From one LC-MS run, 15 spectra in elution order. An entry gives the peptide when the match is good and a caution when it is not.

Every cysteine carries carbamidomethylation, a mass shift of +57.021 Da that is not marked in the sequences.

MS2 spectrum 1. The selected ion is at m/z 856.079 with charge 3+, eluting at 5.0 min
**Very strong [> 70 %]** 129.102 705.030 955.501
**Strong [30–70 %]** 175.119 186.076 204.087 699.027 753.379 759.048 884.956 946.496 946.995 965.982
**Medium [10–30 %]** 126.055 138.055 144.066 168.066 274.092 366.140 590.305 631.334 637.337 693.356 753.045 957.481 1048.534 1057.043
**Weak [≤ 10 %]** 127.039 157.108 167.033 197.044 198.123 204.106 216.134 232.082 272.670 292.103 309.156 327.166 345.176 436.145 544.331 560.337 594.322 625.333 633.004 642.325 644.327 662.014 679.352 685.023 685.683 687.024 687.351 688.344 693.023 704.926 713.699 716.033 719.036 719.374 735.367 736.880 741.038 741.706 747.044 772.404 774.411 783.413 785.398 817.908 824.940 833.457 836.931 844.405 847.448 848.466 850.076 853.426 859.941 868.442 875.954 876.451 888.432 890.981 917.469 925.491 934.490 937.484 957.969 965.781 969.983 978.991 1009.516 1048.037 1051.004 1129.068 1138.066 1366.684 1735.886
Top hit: unidentified

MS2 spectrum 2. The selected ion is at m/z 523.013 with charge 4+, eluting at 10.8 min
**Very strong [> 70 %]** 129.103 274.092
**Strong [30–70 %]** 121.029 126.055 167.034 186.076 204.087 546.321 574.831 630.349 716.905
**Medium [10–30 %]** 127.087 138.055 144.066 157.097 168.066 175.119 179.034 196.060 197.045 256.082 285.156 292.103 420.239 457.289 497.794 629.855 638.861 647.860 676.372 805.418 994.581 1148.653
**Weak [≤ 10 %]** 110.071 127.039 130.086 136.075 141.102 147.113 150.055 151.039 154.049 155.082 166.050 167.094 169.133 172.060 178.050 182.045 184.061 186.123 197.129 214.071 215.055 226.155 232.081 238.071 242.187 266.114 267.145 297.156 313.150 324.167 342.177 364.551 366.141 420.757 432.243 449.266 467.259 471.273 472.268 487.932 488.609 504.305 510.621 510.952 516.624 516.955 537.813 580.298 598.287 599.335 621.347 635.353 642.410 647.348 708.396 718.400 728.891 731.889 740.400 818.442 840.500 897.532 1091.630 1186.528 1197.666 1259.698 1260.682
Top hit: GVQGPPGPT(O-HexNAc1Hex1NeuAc1)GKPGKR
Certainty: probable
Fragment ions: 127.087 -> int. GP-CO; 129.103 -> a2; 138.055 -> HexNAc fragment oxonium; 144.066 -> HexNAc fragment oxonium; 155.082 -> int. GP; 157.097 -> b2; 168.066 -> HexNAc-2H2O oxonium; 175.119 -> y1; 186.076 -> HexNAc-H2O oxonium; 186.123 -> int. GK; 204.087 -> HexNAc oxonium; 226.155 -> int. KP; 267.145 -> b3-H2O; 274.092 -> NeuAc-H2O oxonium; 285.156 -> b3; 292.103 -> NeuAc oxonium; 313.150 -> int. GPTG; 324.167 -> b4-H2O; 342.177 -> b4; 364.551 -> y11(3+); 366.141 -> HexHexNAc oxonium; 420.239 -> b14(3+); 420.757 -> y8(2+); 449.266 -> y9(2+); 457.289 -> y4; 497.794 -> y10(2+); 537.813 -> y11-NH3(2+); 546.321 -> y11(2+); 574.831 -> y12(2+); 629.855 -> b14(2+); 630.349 -> y13-NH3(2+); 638.861 -> y13(2+); 642.410 -> y6; 716.905 -> Y0(2+); 818.442 -> Y1(2+); 840.500 -> y8; 897.532 -> y9; 994.581 -> y10; 1091.630 -> y11; 1148.653 -> y12; 1259.698 -> y13-NH3

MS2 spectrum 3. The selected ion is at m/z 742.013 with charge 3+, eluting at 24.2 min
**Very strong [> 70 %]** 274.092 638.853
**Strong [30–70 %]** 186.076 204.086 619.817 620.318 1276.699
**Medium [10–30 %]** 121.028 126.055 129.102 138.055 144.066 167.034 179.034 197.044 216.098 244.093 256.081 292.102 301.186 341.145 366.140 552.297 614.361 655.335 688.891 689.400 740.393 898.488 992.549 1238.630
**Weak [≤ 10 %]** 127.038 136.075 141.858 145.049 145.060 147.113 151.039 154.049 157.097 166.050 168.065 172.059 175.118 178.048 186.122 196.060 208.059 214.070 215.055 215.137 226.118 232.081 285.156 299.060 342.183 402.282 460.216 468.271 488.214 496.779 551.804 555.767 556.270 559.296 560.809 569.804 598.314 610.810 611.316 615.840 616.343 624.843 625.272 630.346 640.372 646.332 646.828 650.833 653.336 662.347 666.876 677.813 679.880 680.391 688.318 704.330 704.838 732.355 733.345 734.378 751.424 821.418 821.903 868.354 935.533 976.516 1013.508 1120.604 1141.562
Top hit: none found

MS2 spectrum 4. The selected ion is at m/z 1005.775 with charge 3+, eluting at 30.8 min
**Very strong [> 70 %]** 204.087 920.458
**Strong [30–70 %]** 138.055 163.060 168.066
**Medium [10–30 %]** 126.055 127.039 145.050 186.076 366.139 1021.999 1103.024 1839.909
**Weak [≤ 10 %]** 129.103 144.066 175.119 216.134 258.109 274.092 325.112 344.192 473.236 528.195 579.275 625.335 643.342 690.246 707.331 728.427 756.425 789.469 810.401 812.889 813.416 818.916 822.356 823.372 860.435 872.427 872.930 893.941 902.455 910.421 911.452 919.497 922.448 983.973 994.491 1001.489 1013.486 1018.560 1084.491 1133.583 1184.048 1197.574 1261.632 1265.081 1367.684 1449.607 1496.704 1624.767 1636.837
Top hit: SKQEGILYVDGASN(HexNAc2Hex6)R
Certainty: probable
Fragment ions: 138.055 -> HexNAc fragment oxonium; 144.066 -> HexNAc fragment oxonium; 168.066 -> HexNAc-2H2O oxonium; 175.119 -> y1; 186.076 -> HexNAc-H2O oxonium; 204.087 -> HexNAc oxonium; 216.134 -> b2; 258.109 -> int. QE; 344.192 -> b3; 366.139 -> HexHexNAc oxonium; 473.236 -> b4; 528.195 -> Hex2HexNAc oxonium; 625.335 -> b6-H2O; 643.342 -> b6; 728.427 -> a7; 756.425 -> b7; 818.916 -> Y0(2+); 902.455 -> b8-NH3; 919.497 -> b8; 920.458 -> Y1(2+); 994.491 -> y9; 1018.560 -> b9; 1021.999 -> Y2(2+); 1103.024 -> Y3(2+); 1133.583 -> b10; 1184.048 -> Y4(2+); 1261.632 -> b12; 1265.081 -> Y5(2+); 1636.837 -> Y0; 1839.909 -> Y1

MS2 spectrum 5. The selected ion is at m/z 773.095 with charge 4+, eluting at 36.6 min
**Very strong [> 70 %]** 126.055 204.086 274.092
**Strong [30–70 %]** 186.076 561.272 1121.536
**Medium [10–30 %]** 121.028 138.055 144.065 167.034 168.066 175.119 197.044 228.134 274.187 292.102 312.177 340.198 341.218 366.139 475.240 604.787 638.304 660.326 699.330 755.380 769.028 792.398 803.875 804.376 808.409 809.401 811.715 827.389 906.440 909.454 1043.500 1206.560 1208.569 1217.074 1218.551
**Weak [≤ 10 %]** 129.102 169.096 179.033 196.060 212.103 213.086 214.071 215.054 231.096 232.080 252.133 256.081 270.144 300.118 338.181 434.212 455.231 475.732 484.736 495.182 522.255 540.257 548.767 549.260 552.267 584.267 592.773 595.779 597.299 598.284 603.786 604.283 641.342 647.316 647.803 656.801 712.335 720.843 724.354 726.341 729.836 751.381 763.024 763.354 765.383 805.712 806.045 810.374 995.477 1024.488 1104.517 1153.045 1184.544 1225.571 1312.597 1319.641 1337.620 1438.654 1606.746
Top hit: GAPNKEETPATESPDTGLYYHR plus O-linked sugar of composition HexNAc1Hex1NeuAc1 (+656.228 Da), site not determined
Certainty: probable
Fragment ions: 138.055 -> HexNAc fragment oxonium; 144.065 -> HexNAc fragment oxonium; 168.066 -> HexNAc-2H2O oxonium; 169.096 -> int. AP; 175.119 -> y1; 186.076 -> HexNAc-H2O oxonium; 204.086 -> HexNAc oxonium; 212.103 -> int. PN; 213.086 -> int. PD; 231.096 -> int. ET; 270.144 -> y6(3+); 274.092 -> NeuAc-H2O oxonium; 292.102 -> NeuAc oxonium; 300.118 -> int. SPD; 312.177 -> y2; 340.198 -> int. PNK; 366.139 -> HexHexNAc oxonium; 455.231 -> y7(2+); 475.240 -> y3; 540.257 -> b11-NH3(2+); 548.767 -> b11(2+); 552.267 -> y9-H2O(2+); 561.272 -> y9(2+); 595.779 -> y10-H2O(2+); 597.299 -> b6; 598.284 -> int. PNKEE; 604.283 -> b12-H2O(2+); 604.787 -> y10(2+); 638.304 -> y4; 647.803 -> b13-H2O(2+); 656.801 -> b13(2+); 699.330 -> int. PNKEET; 726.341 -> b7; 751.381 -> y5; 769.028 -> y20(3+); 803.875 -> y14(2+); 804.376 -> y14(2+) iso1; 808.409 -> y6; 811.715 -> Y0(3+); 827.389 -> b8; 909.454 -> y7; 995.477 -> b10; 1024.488 -> y8; 1104.517 -> y19(2+); 1121.536 -> y9; 1153.045 -> y20(2+); 1208.569 -> y10; 1217.074 -> Y0(2+); 1225.571 -> b12; 1312.597 -> b13; 1337.620 -> y11; 1438.654 -> y12; 1606.746 -> y14

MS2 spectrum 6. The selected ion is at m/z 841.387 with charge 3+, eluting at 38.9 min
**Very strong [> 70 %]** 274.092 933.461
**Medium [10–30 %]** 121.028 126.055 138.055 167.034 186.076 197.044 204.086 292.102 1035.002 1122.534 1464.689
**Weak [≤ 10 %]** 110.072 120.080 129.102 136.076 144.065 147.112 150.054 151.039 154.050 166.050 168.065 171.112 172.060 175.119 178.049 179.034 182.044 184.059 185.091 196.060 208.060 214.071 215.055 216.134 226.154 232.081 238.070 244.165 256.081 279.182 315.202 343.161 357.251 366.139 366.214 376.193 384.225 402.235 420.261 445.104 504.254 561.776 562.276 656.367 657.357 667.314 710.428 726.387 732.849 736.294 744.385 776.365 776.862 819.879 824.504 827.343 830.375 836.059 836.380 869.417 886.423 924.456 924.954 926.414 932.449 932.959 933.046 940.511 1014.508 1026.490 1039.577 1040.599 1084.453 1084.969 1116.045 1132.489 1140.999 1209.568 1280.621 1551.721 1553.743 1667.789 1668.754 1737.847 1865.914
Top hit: KSVSPSASPVVCYQSNR + O-linked sugar of composition HexNAc1Hex1NeuAc1 (+656.228 Da) (site open)
Certainty: probable
Fragment ions: 136.076 -> imm(Y); 138.055 -> HexNAc fragment oxonium; 144.065 -> HexNAc fragment oxonium; 168.065 -> HexNAc-2H2O oxonium; 175.119 -> y1; 185.091 -> int. SP; 186.076 -> HexNAc-H2O oxonium; 204.086 -> HexNAc oxonium; 216.134 -> b2; 274.092 -> NeuAc-H2O oxonium; 292.102 -> NeuAc oxonium; 315.202 -> b3; 343.161 -> int. SPSA; 366.139 -> HexHexNAc oxonium; 376.193 -> y3; 384.225 -> b4-H2O; 402.235 -> b4; 504.254 -> y4; 561.776 -> y9(2+); 562.276 -> y9(2+) iso1; 657.357 -> b7; 667.314 -> y5; 732.849 -> y13(2+); 744.385 -> b8; 776.365 -> y14(2+); 776.862 -> y14(2+) iso1; 827.343 -> y6; 869.417 -> y16(2+); 926.414 -> y7; 933.461 -> Y0(2+); 940.511 -> b10; 1035.002 -> Y1(2+); 1039.577 -> b11; 1122.534 -> y9; 1209.568 -> y10; 1464.689 -> y13; 1551.721 -> y14; 1865.914 -> Y0

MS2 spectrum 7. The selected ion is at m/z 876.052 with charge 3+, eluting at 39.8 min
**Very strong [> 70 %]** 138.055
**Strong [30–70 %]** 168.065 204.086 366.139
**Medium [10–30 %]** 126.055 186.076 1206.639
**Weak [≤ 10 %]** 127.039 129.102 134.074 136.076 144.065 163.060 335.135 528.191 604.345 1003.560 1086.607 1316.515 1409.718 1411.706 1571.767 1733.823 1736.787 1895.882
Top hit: not identified

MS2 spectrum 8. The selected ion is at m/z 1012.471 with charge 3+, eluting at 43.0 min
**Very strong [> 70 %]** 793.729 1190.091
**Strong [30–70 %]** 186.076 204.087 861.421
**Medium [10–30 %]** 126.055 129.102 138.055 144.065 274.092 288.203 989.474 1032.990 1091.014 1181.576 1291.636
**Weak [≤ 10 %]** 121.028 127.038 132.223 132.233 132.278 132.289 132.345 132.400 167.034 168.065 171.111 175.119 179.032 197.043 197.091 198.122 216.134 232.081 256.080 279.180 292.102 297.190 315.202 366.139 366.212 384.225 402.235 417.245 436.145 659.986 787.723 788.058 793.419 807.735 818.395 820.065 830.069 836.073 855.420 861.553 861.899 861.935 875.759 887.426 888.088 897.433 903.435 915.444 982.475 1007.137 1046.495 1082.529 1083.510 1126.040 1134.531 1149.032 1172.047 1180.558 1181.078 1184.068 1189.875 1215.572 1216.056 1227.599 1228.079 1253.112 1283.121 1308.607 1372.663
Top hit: KSVSPSASPVVCYQSNRDELR + O-linked sugar of composition HexNAc1Hex1NeuAc1 (+656.228 Da) (site open)
Certainty: probable
Fragment ions: 138.055 -> HexNAc fragment oxonium; 144.065 -> HexNAc fragment oxonium; 168.065 -> HexNAc-2H2O oxonium; 175.119 -> y1; 186.076 -> HexNAc-H2O oxonium; 198.122 -> b2-H2O; 204.087 -> HexNAc oxonium; 216.134 -> b2; 274.092 -> NeuAc-H2O oxonium; 288.203 -> y2; 292.102 -> NeuAc oxonium; 297.190 -> b3-H2O; 315.202 -> b3; 366.139 -> HexHexNAc oxonium; 384.225 -> b4-H2O; 402.235 -> b4; 417.245 -> y3; 793.729 -> Y0(3+); 818.395 -> y13(2+); 861.421 -> Y1(3+); 897.433 -> y15(2+); 915.444 -> b17-H2O(2+); 989.474 -> y17(2+); 1032.990 -> y18(2+); 1046.495 -> b19(2+); 1082.529 -> y19(2+); 1126.040 -> y20(2+); 1180.558 -> y9; 1190.091 -> Y0(2+); 1291.636 -> Y1(2+)

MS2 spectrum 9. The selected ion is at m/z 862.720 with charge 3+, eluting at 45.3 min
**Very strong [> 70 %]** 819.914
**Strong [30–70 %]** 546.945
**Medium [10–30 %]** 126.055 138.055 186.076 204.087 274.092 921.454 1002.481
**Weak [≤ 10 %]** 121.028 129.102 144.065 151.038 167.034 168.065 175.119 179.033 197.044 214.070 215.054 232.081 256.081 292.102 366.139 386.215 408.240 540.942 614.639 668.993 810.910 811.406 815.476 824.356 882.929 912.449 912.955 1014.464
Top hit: not identified

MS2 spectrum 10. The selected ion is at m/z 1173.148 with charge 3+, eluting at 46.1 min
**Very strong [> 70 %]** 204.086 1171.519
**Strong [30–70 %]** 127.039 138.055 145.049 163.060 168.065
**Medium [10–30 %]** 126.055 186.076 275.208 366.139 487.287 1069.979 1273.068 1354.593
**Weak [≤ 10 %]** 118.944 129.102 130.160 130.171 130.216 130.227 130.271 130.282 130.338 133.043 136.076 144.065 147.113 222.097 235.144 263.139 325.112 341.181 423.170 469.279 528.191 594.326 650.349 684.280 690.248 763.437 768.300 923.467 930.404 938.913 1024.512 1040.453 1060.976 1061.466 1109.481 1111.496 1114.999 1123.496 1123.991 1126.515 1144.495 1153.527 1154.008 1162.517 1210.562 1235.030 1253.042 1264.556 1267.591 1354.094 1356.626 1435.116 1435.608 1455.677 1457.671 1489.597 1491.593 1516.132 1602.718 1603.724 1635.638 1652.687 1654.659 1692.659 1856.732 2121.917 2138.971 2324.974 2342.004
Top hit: VYCN(HexNAc2Hex6)FTSGGETCIYPDKK
Certainty: probable
Fragment ions: 129.102 -> y1-H2O; 133.043 -> imm(C(cam)); 136.076 -> imm(Y); 138.055 -> HexNAc fragment oxonium; 144.065 -> HexNAc fragment oxonium; 147.113 -> y1; 168.065 -> HexNAc-2H2O oxonium; 186.076 -> HexNAc-H2O oxonium; 204.086 -> HexNAc oxonium; 235.144 -> a2; 263.139 -> b2; 275.208 -> y2; 341.181 -> int. PDK; 366.139 -> HexHexNAc oxonium; 423.170 -> b3; 469.279 -> y4-H2O; 487.287 -> y4; 528.191 -> Hex2HexNAc oxonium; 650.349 -> y5; 684.280 -> b5; 763.437 -> y6; 768.300 -> b6-NH3; 923.467 -> y7; 930.404 -> y16-NH3(2+); 938.913 -> y16(2+); 1024.512 -> y8; 1069.979 -> Y0(2+); 1171.519 -> Y1(2+); 1267.591 -> y11; 1273.068 -> Y2(2+); 1354.094 -> Y3(2+); 1354.593 -> Y3(2+) iso1; 1435.116 -> Y4(2+); 1435.608 -> Y4(2+) iso1; 1455.677 -> y13; 1489.597 -> b13; 1516.132 -> Y5(2+); 1635.638 -> b14-NH3

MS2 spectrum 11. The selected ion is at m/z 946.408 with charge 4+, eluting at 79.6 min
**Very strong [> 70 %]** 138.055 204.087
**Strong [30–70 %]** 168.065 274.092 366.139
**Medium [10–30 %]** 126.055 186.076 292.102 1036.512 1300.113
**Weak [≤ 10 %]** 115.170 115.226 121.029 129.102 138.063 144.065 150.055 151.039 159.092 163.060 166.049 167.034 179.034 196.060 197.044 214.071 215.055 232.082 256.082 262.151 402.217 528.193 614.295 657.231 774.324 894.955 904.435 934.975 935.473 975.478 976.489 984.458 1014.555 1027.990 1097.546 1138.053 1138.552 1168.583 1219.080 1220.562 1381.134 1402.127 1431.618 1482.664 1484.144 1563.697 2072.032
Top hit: KLCPDCPLLAPLN(HexNAc4Hex5NeuAc1)DSR
Certainty: probable
Fragment ions: 138.055 -> HexNAc fragment oxonium; 144.065 -> HexNAc fragment oxonium; 168.065 -> HexNAc-2H2O oxonium; 186.076 -> HexNAc-H2O oxonium; 204.087 -> HexNAc oxonium; 262.151 -> y2; 274.092 -> NeuAc-H2O oxonium; 292.102 -> NeuAc oxonium; 366.139 -> HexHexNAc oxonium; 402.217 -> b3; 528.193 -> Hex2HexNAc oxonium; 614.295 -> b5; 657.231 -> HexHexNAcNeuAc oxonium; 774.324 -> b6; 934.975 -> Y0(2+); 935.473 -> Y0(2+) iso1; 984.458 -> b8; 1036.512 -> Y1(2+); 1097.546 -> b9; 1138.053 -> Y2(2+); 1138.552 -> Y2(2+) iso1; 1168.583 -> b10; 1219.080 -> Y3(2+); 1381.134 -> Y5(2+)

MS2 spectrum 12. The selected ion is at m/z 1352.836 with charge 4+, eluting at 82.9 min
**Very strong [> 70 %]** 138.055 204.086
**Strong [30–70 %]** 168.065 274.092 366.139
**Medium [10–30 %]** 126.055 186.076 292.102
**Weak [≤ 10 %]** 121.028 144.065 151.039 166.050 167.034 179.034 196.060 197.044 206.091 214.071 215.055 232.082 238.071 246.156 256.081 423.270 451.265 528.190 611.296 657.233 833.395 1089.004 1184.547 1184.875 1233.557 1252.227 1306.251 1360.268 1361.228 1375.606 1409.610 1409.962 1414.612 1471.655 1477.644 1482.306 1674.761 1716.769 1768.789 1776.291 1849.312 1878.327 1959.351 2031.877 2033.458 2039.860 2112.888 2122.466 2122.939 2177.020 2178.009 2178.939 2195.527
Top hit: ISLHCPCCTFVPSNNYIIPNKSEELEAR plus an N-glycan near 2060 Da; its composition is open
Certainty: probable
Fragment ions: 138.055 -> HexNAc fragment oxonium; 144.065 -> HexNAc fragment oxonium; 168.065 -> HexNAc-2H2O oxonium; 186.076 -> HexNAc-H2O oxonium; 204.086 -> HexNAc oxonium; 246.156 -> y2; 274.092 -> NeuAc-H2O oxonium; 292.102 -> NeuAc oxonium; 366.139 -> HexHexNAc oxonium; 423.270 -> a4; 451.265 -> b4; 528.190 -> Hex2HexNAc oxonium; 611.296 -> b5; 657.233 -> HexHexNAcNeuAc oxonium; 833.395 -> y7; 1089.004 -> b18(2+); 1184.547 -> Y1(3+); 1184.875 -> Y1(3+) iso1; 1252.227 -> Y2(3+); 1306.251 -> Y3(3+); 1360.268 -> Y4(3+); 1375.606 -> b11; 1674.761 -> Y0(2+); 2177.020 -> b18; 2178.009 -> b18 iso1

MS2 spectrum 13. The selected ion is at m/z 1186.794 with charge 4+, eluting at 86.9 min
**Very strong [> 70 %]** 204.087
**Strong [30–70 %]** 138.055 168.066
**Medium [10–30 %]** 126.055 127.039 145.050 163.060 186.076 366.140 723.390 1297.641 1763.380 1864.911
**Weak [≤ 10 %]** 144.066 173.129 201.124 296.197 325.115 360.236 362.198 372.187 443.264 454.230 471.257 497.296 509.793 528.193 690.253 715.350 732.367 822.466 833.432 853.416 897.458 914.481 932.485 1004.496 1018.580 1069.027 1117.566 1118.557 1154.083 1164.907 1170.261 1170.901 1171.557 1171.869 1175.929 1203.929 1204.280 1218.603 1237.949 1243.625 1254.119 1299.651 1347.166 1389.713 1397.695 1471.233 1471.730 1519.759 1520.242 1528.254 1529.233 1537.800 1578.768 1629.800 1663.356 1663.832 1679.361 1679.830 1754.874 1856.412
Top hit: SLGNVN(HexNAc2Hex5)FTVSAEAVESQELCGSEVPVVPEHGRK via the M+2 peak
Certainty: probable
Fragment ions: 138.055 -> HexNAc fragment oxonium; 144.066 -> HexNAc fragment oxonium; 168.066 -> HexNAc-2H2O oxonium; 173.129 -> a2; 186.076 -> HexNAc-H2O oxonium; 201.124 -> b2; 204.087 -> HexNAc oxonium; 296.197 -> int. VPV; 360.236 -> y3; 362.198 -> y6(2+); 366.140 -> HexHexNAc oxonium; 372.187 -> b4; 443.264 -> a5; 454.230 -> b5-NH3; 471.257 -> b5; 497.296 -> y4; 509.793 -> y9(2+); 528.193 -> Hex2HexNAc oxonium; 715.350 -> b7-NH3; 723.390 -> y6; 732.367 -> b7; 822.466 -> y7; 914.481 -> b9-H2O; 932.485 -> b9; 1004.496 -> y18(2+); 1018.580 -> y9; 1069.027 -> y19(2+); 1118.557 -> y20(2+); 1154.083 -> y21(2+); 1175.929 -> Y0(3+); 1218.603 -> y22(2+); 1243.625 -> Y1(3+); 1254.119 -> y23(2+); 1297.641 -> y24(2+); 1347.166 -> y25(2+); 1389.713 -> b14; 1397.695 -> y26(2+); 1471.233 -> y27(2+); 1471.730 -> y27(2+) iso1; 1519.759 -> y28-NH3(2+); 1528.254 -> y28(2+); 1763.380 -> Y0(2+); 1864.911 -> Y1(2+)

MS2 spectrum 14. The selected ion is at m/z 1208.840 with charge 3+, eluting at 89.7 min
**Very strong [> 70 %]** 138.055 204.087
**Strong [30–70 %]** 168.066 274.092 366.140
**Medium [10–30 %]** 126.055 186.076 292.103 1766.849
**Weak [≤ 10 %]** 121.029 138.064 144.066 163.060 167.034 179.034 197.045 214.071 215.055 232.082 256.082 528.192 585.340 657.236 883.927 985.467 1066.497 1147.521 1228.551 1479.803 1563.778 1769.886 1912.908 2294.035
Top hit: not identified

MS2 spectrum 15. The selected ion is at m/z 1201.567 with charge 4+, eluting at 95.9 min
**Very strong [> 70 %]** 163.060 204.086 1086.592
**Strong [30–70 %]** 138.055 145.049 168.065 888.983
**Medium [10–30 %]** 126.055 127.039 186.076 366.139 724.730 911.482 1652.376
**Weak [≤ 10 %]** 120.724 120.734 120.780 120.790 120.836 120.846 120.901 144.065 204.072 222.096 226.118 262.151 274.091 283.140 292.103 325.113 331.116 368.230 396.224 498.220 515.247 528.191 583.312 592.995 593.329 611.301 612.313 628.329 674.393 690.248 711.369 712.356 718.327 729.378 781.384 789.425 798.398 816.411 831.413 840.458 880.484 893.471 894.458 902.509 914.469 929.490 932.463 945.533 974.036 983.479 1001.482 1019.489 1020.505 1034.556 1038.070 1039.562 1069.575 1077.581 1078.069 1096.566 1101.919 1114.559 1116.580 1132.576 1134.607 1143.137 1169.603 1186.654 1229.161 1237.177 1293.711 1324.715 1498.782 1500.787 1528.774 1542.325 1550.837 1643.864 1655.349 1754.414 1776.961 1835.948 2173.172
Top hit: IADTNITSIPQGLPPSLTELHLDGNKISR with an N-glycan of about 1703 Da, composition not settled
Certainty: probable
Fragment ions: 138.055 -> HexNAc fragment oxonium; 144.065 -> HexNAc fragment oxonium; 168.065 -> HexNAc-2H2O oxonium; 186.076 -> HexNAc-H2O oxonium; 204.086 -> HexNAc oxonium; 226.118 -> int. PQ; 262.151 -> y2; 283.140 -> int. PQG; 366.139 -> HexHexNAc oxonium; 396.224 -> int. IPQG; 498.220 -> b5-NH3; 515.247 -> b5; 528.191 -> Hex2HexNAc oxonium; 592.995 -> y16(3+); 593.329 -> y16(3+) iso1; 611.301 -> b6-NH3; 628.329 -> b6; 674.393 -> y6; 711.369 -> b7-H2O; 712.356 -> b7-NH3; 724.730 -> y20(3+); 729.378 -> b7; 789.425 -> y7; 798.398 -> b8-H2O; 816.411 -> b8; 840.458 -> y15(2+); 888.983 -> y16(2+); 902.509 -> y8; 911.482 -> b9-H2O; 929.490 -> b9; 945.533 -> y17(2+); 974.036 -> y18(2+); 1038.070 -> y19(2+); 1039.562 -> y9; 1077.581 -> y20-H2O(2+); 1078.069 -> y20-NH3(2+); 1086.592 -> y20(2+); 1101.919 -> Y1(3+); 1134.607 -> y21-NH3(2+); 1143.137 -> y21(2+); 1169.603 -> Y2(3+); 1186.654 -> y22(2+); 1237.177 -> y23(2+); 1293.711 -> y24(2+); 1324.715 -> b13; 1500.787 -> b15-H2O; 1550.837 -> Y0(2+); 1652.376 -> Y1(2+); 1776.961 -> y16

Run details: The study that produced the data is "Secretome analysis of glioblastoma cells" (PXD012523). This sample is of Homo sapiens origin. Proteolytic enzyme: trypsin. Mass spectrometer Q Exactive, fragmentation HCD.